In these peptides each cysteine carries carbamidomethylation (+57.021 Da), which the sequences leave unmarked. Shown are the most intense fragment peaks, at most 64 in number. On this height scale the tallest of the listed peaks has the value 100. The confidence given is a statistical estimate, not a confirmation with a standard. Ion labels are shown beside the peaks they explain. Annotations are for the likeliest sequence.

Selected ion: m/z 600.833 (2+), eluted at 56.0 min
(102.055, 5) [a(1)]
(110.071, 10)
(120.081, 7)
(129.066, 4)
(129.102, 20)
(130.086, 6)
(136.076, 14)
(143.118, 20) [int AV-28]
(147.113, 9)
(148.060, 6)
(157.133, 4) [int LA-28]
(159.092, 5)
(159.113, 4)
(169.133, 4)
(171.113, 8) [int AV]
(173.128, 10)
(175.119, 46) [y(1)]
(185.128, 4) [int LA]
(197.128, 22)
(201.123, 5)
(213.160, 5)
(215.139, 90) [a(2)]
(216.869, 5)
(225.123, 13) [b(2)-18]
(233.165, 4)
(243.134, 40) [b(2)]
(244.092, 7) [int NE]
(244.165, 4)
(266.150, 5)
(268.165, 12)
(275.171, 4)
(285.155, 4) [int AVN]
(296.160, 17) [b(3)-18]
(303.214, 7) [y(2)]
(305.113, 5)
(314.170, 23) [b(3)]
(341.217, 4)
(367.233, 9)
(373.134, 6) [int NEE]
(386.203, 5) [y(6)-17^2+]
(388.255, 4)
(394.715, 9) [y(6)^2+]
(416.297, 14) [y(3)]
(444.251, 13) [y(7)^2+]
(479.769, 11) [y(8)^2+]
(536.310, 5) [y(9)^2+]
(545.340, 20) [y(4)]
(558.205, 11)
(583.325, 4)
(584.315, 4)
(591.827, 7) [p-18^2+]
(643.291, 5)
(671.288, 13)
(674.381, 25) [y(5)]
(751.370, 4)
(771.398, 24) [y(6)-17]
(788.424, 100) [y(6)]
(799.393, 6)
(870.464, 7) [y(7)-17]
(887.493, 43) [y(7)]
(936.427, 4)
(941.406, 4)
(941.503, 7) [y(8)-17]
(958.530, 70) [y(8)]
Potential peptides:
1. ELAVNEELKR: confident, 99%
PTMs: none
Theoretical neutral mass: 1199.6510 Da
Cleavages seen: 9 of 9
Order taken from the database: none

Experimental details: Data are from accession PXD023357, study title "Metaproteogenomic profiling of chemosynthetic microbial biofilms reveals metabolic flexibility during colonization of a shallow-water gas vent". The proteins underwent trypsin digestion.